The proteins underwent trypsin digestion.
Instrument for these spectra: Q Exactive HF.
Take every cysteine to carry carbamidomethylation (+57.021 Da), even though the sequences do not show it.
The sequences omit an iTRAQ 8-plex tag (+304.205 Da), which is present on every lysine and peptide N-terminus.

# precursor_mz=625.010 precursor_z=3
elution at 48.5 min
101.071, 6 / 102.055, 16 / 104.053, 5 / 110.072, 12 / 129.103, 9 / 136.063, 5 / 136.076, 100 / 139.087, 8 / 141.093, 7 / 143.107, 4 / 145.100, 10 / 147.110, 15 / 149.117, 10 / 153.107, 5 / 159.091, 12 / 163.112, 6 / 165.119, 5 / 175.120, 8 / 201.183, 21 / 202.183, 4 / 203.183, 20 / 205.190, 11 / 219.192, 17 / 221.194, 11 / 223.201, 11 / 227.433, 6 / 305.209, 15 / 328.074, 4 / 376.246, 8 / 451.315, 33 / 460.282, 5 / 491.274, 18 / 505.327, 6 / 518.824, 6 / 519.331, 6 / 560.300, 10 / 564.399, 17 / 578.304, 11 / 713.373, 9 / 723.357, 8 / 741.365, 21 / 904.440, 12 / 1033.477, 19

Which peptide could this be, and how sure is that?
{"ADSYYEYLLK": "high, 99%"}

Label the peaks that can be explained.
immonium E (102.055), immonium Y (136.076), intact tag (305.209), b1 (376.246), y1 (451.315), b2 (491.274), b3-H2O (560.300), y2 (564.399), b3 (578.304), a4 (713.373), b4-H2O (723.357), b4 (741.365), b5 (904.440), b6 (1033.477)

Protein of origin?
alpha-1,2-Mannosidase (A0A8C2SLB8), residues 430 to 439; the same sequence is also encoded elsewhere (other genes: 7).

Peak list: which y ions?
y1 and y2.